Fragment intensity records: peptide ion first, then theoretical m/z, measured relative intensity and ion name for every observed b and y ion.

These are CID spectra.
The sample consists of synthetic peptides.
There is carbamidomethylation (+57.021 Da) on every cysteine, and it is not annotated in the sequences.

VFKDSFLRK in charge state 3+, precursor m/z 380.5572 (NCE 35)
520.7980 <100> [y8 2+], 447.2638 <74> [y7 2+], 325.7029 <73> [y5 2+]
490.2660 <24> [b4], 362.6869 <22> [b6 2+], 416.2980 <15> [y3]
247.1441 <9> [b2], 497.2794 <9> [b8 2+], 765.4254 <9> [y6]
303.2139 <7> [y2], 147.1128 <5> [y1], 282.1868 <4> [y4 2+]
650.3984 <3> [y5], 208.6526 <2> [y3 2+], 563.3664 <2> [y4]
577.2980 <1> [b5]

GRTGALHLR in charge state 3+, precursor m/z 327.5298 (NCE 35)
213.1346 <100> [y3 2+], 288.2030 <89> [y2], 425.2619 <87> [y3]
443.2361 <66> [b5], 556.3202 <48> [b6], 347.1932 <34> [b7 2+]
333.7059 <20> [y6 2+], 269.6766 <18> [y4 2+], 175.1190 <16> [y1]
384.2298 <12> [y7 2+], 538.3460 <6> [y4], 372.1990 <5> [b4]
222.1217 <4> [b5 2+], 278.6637 <4> [b6 2+], 305.1952 <4> [y5 2+]
403.7352 <3> [b8 2+], 315.1775 <2> [b3], 158.0924 <1> [b3 2+]

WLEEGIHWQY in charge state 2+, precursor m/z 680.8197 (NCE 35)
1061.4686 <100> [y8], 590.2827 <96> [b9 2+], 633.2780 <52> [y4]
803.3835 <35> [y6], 300.1707 <30> [b2], 932.4261 <30> [y7]
865.4203 <20> [b7], 728.3614 <19> [b6], 429.2133 <15> [b3]
1051.4996 <13> [b8], 558.2559 <12> [b4], 1179.5582 <11> [b9]
496.2191 <10> [y3], 526.2534 <10> [b8 2+], 1174.5527 <10> [y9]
615.2773 <7> [b5], 746.3621 <7> [y5], 310.1397 <3> [y2]
531.2380 <3> [y8 2+], 587.7800 <2> [y9 2+]

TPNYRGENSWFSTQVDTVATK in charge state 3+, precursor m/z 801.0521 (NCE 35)
1049.5474 <100> [y10], 733.4091 <79> [y7], 676.8046 <59> [b11 2+]
834.8737 <56> [b14 2+], 861.4677 <52> [y8], 634.3406 <51> [y6]
1196.6157 <51> [y11], 884.4079 <48> [b15 2+], 962.5153 <44> [y9]
603.2703 <40> [b10 2+], 1041.9794 <32> [b18 2+], 1205.5334 <27> [b10]
941.9214 <23> [b16 2+], 963.4713 <23> [y17 2+], 720.3206 <22> [b12 2+]
1077.4979 <20> [b19 2+], 1019.4541 <16> [b9], 519.3137 <15> [y5]
818.3792 <15> [b7], 319.1976 <14> [y3], 598.8115 <14> [y11 2+]
770.8444 <14> [b13 2+], 1352.6018 <13> [b11], 735.3672 <12> [y13 2+]
885.4207 <12> [y16 2+], 992.4452 <12> [b17 2+], 932.4221 <11> [b8]
1128.0219 <10> [b20 2+], 418.2660 <7> [y4], 481.7613 <7> [y9 2+]
632.3151 <7> [b5], 792.3887 <7> [y14 2+], 1102.0244 <7> [y19 2+]
689.3365 <5> [b6], 510.2307 <4> [b9 2+], 525.2773 <4> [y10 2+]
691.8512 <4> [y12 2+], 1439.6339 <4> [b12], 431.2375 <3> [y8 2+]
1045.0029 <3> [y18 2+], 248.1605 <2> [y2], 466.7147 <2> [b8 2+]
476.2140 <2> [b4], 1150.5508 <2> [y20 2+], 1382.6951 <2> [y12]
1540.6815 <2> [b13], 409.6932 <1> [b7 2+]

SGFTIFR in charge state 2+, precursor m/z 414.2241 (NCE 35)
536.3191 <100> [y4], 342.1974 <54> [y5 2+], 435.2714 <45> [y3]
322.1874 <39> [y2], 292.1292 <36> [b3], 683.3875 <27> [y5]
393.1768 <23> [b4], 175.1190 <16> [y1], 506.2609 <11> [b5]
653.3293 <9> [b6], 145.0608 <5> [b2], 370.7081 <4> [y6 2+]
740.4090 <2> [y6]

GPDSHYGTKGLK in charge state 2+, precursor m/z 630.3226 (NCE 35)
495.7720 <100> [y9 2+], 603.3824 <69> [y6], 766.4457 <65> [y7]
557.2698 <49> [b11 2+], 1113.5323 <45> [b11], 553.2855 <42> [y10 2+]
494.1994 <36> [b5], 657.2627 <33> [b6], 903.5047 <25> [y8]
317.2183 <22> [y3], 943.4268 <22> [b9], 990.5367 <18> [y9]
452.2560 <15> [y8 2+], 601.8118 <15> [y11 2+], 546.3610 <11> [y5]
815.3318 <11> [b8], 1105.5636 <11> [y10], 472.2170 <9> [b9 2+]
357.1405 <7> [b4], 1000.4483 <7> [b10], 270.1085 <5> [b3]
445.3133 <5> [y4], 714.2842 <5> [b7], 260.1969 <4> [y2]
329.1350 <4> [b6 2+], 500.7278 <2> [b10 2+]

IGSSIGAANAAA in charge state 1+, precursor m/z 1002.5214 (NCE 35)
913.4738 <100> [b11], 842.4366 <95> [b10], 545.2678 <27> [y7]
771.3995 <23> [b9], 657.3566 <17> [b8], 658.3519 <16> [y8]
832.4159 <12> [y10], 586.3195 <9> [b7], 745.3839 <9> [y9]
889.4374 <5> [y11], 417.2092 <2> [y5], 488.2463 <2> [y6]
515.2824 <1> [b6]

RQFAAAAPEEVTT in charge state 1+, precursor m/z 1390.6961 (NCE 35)
1071.5217 <100> [b10], 942.4792 <87> [b9], 1271.6378 <34> [b12]
716.3839 <19> [b7], 1170.5902 <13> [b11], 645.3467 <9> [b6]
675.3196 <8> [y6], 574.3096 <7> [b5], 813.4366 <6> [b8]
503.2725 <3> [b4], 432.2354 <2> [b3], 746.3567 <2> [y7]
1106.5364 <2> [y11], 1234.5950 <2> [y12]

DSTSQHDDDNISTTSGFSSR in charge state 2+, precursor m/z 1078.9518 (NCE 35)
929.4323 <100> [y9], 1021.4383 <68> [y19 2+], 1156.5593 <62> [y11]
1228.4713 <56> [b11], 1501.6401 <50> [y14], 1001.3443 <43> [b9]
1386.6132 <34> [y13], 1271.5862 <31> [y12], 1638.6990 <31> [y15]
819.8531 <29> [y15 2+], 741.3526 <26> [y7], 842.4003 <26> [y8]
1042.5164 <25> [y10], 640.3049 <20> [y6], 886.3173 <19> [b8]
927.3984 <17> [y17 2+], 771.2904 <16> [b7], 656.2634 <15> [b6]
553.2729 <14> [y5], 1115.3872 <14> [b10], 977.9223 <12> [y18 2+]
1315.5033 <10> [b12], 1808.7206 <9> [b17], 1416.5510 <6> [b13]
802.8190 <5> [b15 2+], 1517.5986 <4> [b14], 1604.6307 <4> [b15]
349.1830 <3> [y3], 496.2514 <3> [y4], 883.8824 <3> [y16 2+]
519.2045 <2> [b5], 831.3297 <2> [b16 2+], 1661.6521 <2> [b16]
1766.7576 <2> [y16], 1895.7526 <2> [b18], 1982.7847 <2> [b19]
708.7791 <1> [b13 2+], 991.8959 <1> [b19 2+], 1853.7897 <1> [y17]

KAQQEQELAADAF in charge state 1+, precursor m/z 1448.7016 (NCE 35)
1212.5854 <100> [b11], 1283.6227 <52> [b12], 1097.5586 <43> [b10]
1026.5215 <38> [b9], 955.4843 <26> [b8], 842.4003 <11> [b7]
713.3577 <5> [b6], 585.2991 <4> [b5], 1249.5696 <2> [y11]
864.4098 <1> [y8], 1121.5110 <1> [y10], 1320.6067 <1> [y12]